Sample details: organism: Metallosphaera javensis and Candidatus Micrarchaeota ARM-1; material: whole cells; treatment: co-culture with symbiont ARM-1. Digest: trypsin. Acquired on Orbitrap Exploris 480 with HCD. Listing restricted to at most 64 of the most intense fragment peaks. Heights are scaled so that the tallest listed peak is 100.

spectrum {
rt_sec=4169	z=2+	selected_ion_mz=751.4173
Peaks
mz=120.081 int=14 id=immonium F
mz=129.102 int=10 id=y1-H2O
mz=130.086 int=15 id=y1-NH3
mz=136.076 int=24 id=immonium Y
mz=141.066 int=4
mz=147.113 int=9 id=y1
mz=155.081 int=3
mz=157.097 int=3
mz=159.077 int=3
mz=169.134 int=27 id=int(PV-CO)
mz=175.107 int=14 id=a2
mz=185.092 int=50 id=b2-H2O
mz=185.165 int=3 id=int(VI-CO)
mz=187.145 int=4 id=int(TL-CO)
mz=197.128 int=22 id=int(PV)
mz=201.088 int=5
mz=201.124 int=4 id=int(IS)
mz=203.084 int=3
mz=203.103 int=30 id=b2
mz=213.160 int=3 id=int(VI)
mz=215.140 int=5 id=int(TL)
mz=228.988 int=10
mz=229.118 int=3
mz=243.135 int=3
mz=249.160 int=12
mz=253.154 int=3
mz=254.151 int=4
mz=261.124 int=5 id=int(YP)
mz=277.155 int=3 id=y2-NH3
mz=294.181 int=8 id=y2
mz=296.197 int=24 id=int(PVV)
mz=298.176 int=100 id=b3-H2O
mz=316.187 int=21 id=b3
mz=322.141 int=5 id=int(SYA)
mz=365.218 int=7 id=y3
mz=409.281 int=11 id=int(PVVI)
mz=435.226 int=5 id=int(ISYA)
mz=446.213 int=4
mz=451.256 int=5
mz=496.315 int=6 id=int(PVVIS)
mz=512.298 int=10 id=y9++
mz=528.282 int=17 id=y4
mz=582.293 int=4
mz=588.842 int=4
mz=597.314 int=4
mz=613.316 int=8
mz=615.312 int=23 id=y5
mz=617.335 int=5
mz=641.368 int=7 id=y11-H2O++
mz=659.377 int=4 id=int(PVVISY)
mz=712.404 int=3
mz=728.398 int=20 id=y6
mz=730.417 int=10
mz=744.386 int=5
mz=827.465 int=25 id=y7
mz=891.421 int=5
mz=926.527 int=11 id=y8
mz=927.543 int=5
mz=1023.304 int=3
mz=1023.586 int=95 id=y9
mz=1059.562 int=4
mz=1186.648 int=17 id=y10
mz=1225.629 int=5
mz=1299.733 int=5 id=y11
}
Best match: TTLYPVVISYAFK
Match confidence: firm
Modified residues: none; Chemical formula: C74H112N14O19; Matched intensity: 83%; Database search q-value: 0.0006